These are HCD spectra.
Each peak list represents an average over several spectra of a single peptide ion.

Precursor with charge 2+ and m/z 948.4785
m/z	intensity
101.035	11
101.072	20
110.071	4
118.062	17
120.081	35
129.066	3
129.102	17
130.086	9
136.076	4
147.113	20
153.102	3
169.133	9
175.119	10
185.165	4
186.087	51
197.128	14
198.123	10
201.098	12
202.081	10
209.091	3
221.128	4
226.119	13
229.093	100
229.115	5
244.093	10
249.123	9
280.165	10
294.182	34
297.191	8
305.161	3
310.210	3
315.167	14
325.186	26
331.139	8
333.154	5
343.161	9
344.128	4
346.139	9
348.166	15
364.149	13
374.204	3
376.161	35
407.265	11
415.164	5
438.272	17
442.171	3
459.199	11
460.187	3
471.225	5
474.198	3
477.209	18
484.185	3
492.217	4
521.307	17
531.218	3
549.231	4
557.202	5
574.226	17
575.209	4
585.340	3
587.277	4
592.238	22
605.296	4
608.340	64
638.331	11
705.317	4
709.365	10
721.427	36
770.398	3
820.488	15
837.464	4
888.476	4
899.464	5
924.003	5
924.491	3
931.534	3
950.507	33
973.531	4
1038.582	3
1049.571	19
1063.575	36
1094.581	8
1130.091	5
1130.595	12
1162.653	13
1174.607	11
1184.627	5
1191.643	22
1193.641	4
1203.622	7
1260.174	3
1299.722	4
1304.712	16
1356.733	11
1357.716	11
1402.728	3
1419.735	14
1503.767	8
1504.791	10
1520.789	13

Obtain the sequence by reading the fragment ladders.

In neutral form, the 2+ precursor at m/z 948.4785 has a mass of 1894.942 Da.

In the y series, reading runs from the C-terminus and begins at water plus a proton (19.018):
y1 147.113: +128.095 = K
y2 294.182: +147.069 = F
y3 407.265: +113.083 = L/I
y4 521.307: +114.042 = N
y5 608.340: +87.033 = S
y6 721.427: +113.087 = L/I
y7 820.488: +99.061 = V
y9 1063.575: +243.087 = a gap consistent with D + Q, or E + N, or G + W
y10 1191.643: +128.068 = Q
y11 1304.712: +113.069 = L/I
y12 1419.735: +115.023 = D
y13 1520.789: +101.054 = T
From the end of the y ladder to the whole peptide (MH+): 375.16 = a stretch of undetermined residues

The b-ion series, read from the N-terminus, with a start of 1.007 (one proton):
b1 101.035: +100.028 = G with the terminal +43.01
b2 229.093: +128.058 = Q
b3 376.161: +147.068 = F
b4 477.209: +101.048 = T
b5 592.238: +115.029 = D
b6 705.317: +113.079 = L/I

These singly charged ions give only part of the sequence: (carb)-GQFTDLQ[243.087]VLSNLFK. L = Leu or Ile.

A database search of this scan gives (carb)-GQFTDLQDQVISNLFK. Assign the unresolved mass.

243.087: DQ, 243.086 by calculation
The whole peptide comes to 1894.942 Da, against 1894.942 measured.

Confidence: 99%
Ions assigned:
  101.035 b1
  101.072 imm(Q)
  120.081 imm(F)
  129.102 y1-H2O
  130.086 y1-NH3
  147.113 y1
  201.098 a2
  202.081 int. SN
  221.128 int. FT-CO
  229.093 b2
  229.115 int. DL
  244.093 int. QD
  249.123 int. FT
  294.182 y2
  315.167 int. ISN
  343.161 int. DQV
  346.139 int. FTD-H2O
  348.166 a3
  364.149 int. FTD
  376.161 b3
  407.265 y3
  459.199 b4-H2O
  460.187 b4-NH3
  471.225 int. QDQV
  477.209 b4
  521.307 y4
  574.226 b5-H2O
  575.209 b5-NH3
  592.238 b5
  608.340 y5
  705.317 b6
  721.427 y6
  820.488 y7
  931.534 y8-NH3
  1063.575 y9
  1174.607 y10-NH3
  1191.643 y10
  1304.712 y11
  1402.728 y12-NH3
  1419.735 y12
  1503.767 y13-NH3
  1504.791 y13-NH3 isotope
  1520.789 y13